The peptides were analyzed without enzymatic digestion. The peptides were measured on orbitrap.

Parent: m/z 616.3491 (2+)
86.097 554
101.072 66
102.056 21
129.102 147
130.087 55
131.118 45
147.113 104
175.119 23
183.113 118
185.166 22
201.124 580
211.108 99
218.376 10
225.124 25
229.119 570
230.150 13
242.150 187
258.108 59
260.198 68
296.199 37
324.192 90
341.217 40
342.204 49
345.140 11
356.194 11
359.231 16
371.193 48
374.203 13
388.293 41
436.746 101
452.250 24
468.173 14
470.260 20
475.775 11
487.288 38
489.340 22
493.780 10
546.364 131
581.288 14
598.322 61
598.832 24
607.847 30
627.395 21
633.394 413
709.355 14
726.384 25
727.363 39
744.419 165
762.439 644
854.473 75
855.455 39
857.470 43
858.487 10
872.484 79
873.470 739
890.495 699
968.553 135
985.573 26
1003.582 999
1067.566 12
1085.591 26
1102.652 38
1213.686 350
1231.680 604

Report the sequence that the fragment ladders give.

Precursor: m/z 616.3491; charge: 2+; neutral mass: 1230.684 Da.

From the C-terminus, the y series, with water plus one proton (19.018) as its origin:
y1 147.113: +128.095 = K
y2 260.198: +113.085 = L/I
y3 388.293: +128.095 = K
y4 489.340: +101.047 = T
y5 546.364: +57.024 = G
y6 633.394: +87.030 = S
y7 762.439: +129.045 = E
y8 890.495: +128.056 = Q
y9 1003.582: +113.087 = L/I
y10 1102.652: +99.070 = V
Gap between the last y ion and the whole peptide (MH+): 129.04 = E

b ions, from the N-terminus, starting at a proton (1.007):
b2 229.119: +228.112 = a gap (could be D + L/I, or E + V, or M + P, in either order)
b3 342.204: +113.085 = L/I
b4 470.260: +128.056 = Q
b ion 1085.591: +615.331 = residues left unassigned
From the final b ion to the whole peptide (MH+ minus water): 128.09 = K

The assignment is EVIQESGTKLK, and calculation gives its mass as 1230.682 Da. The steps do not tell L from I, so the letters chosen there are not shown by the ladders.

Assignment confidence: 0.99
Labelled peaks:
mz,ion
1003.582,y9
873.470,y8-NH3
890.495,y8
762.439,y7
201.124,a2
229.119,b2
86.097,immonium L/I
633.394,y6
242.150,int. IQ
129.102,y1-H2O
546.364,y5
147.113,y1
436.746,y8-H2O++
211.108,b2-H2O
324.192,b3-H2O
872.484,y8-H2O
260.198,y2
101.072,immonium Q
258.108,int. QE
130.087,y1-NH3
342.204,b3
371.193,int. IQE
388.293,y3
341.217,int. VIQ
1102.652,y10
985.573,y9-H2O
1085.591,b10
452.250,b4-H2O
489.340,y4
102.056,a1
470.260,b4
230.150,int. TK
374.203,int. SGTK
345.140,int. QES
493.780,y9-NH3++